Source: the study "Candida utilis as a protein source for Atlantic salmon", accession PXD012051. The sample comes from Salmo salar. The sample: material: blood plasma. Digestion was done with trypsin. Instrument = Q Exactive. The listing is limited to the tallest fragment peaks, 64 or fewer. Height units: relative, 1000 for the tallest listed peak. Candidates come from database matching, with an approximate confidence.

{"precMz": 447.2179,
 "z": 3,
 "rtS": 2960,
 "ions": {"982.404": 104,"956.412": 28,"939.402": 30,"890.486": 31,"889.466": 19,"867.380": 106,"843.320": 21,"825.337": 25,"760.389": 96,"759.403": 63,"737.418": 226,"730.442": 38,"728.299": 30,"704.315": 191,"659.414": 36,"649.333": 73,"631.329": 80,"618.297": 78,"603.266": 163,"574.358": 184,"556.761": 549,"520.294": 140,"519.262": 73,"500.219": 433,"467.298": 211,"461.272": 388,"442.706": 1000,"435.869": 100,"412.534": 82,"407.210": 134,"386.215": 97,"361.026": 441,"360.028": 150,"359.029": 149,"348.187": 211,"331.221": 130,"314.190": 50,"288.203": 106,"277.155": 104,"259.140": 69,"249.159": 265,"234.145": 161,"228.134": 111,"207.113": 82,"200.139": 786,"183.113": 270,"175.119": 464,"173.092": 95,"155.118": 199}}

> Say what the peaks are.
175.119 y1
331.221 y2
442.706 y6^2
500.219 y7^2
556.761 y8^2
228.134 b2
314.190 y2-17
603.266 y4-17
704.315 y5-17
867.380 y6-17
982.404 y7-17
200.139 a2

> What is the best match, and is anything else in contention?
NILDYTC(cam)ERR, secure

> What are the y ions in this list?
y1, y2, y6, y7 and y8.

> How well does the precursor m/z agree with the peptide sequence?
The m/z should be 447.2190 in theory, so the error is -2.4 ppm.

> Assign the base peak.
The peak at m/z 442.706 is the ion y6^2, which here means the last 6 residues (YTCERR), charge 2+.

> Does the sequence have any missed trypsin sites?
1 in total, after R9.